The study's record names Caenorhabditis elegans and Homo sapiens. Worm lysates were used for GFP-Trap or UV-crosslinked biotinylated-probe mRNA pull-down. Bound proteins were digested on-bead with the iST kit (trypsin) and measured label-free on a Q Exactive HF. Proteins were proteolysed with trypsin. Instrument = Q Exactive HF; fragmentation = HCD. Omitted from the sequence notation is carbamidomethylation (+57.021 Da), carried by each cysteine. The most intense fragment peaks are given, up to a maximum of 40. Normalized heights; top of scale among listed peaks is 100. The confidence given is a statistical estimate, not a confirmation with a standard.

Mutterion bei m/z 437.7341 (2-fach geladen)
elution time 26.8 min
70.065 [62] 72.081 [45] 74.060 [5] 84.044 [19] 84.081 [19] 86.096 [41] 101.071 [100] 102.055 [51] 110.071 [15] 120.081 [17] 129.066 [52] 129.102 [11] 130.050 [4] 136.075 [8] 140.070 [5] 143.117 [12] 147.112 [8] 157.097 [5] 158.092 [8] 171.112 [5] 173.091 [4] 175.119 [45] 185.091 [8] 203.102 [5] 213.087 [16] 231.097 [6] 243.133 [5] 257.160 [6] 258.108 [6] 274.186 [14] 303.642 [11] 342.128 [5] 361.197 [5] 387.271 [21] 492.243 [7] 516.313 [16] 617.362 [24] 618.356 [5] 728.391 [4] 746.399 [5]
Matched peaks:
72.081,V immonium
74.060,T immonium
84.044,E-H2O immonium
86.096,L/I immonium
101.071,a2+
102.055,E immonium
129.066,b2+
158.092,y1-NH3+
175.119,y1+
203.102,int(ET-CO)
213.087,int(ET-H2O)
231.097,int(ET)
243.133,int(EL)
257.160,y2-NH3+
258.108,b3+
274.186,y2+
387.271,y3+
516.313,y4+
617.362,y5+
728.391,y6-H2O+
746.399,y6+
Top candidate: GAETELVR, probability 99%
Mods: none; Elemental formula: C36H63N11O14; Monoisotopic mass: 873.4556 Da; Organism: Homo sapiens; Observed mass: 873.454 Da